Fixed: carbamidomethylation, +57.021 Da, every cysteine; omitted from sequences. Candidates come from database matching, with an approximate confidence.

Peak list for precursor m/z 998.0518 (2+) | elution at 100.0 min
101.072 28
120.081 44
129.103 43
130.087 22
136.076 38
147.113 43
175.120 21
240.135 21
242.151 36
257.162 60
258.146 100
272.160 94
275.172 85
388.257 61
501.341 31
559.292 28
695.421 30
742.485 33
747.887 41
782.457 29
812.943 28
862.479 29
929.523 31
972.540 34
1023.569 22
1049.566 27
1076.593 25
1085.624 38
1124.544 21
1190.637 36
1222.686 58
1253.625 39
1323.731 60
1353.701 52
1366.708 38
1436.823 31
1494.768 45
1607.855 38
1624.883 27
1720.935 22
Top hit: TGLVGMLTHLDDLQLIQK, probability 0.99
Modified residues: none; Error: +1.0 ppm; Intensity explained: 76%; Bonds covered: 13 of 17; Organism: Homo sapiens; Observed mass: 1994.089 Da
Matched peaks:
101.072	Imm-Q
129.103	y1-H2O
130.087	y1-NH3
147.113	y1
242.151	int. LQ
257.162	y2-H2O
258.146	y2-NH3
272.160	b3
275.172	y2
388.257	y3
501.341	y4
559.292	b6
742.485	y6
747.887	b14(2+)
812.943	y14(2+)
862.479	y15(2+)
972.540	y8
1023.569	b10
1085.624	y9
1222.686	y10
1253.625	b12
1323.731	y11
1366.708	b13
1436.823	y12
1494.768	b14
1607.855	b15
1624.883	y14
1720.935	b16

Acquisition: This sample is of Homo sapiens origin. Sample details: material: kidney tissue; method: LC-MS/MS, Q Exactive HF. Enzymatic digestion was performed using trypsin. Fragmentation technique: HCD.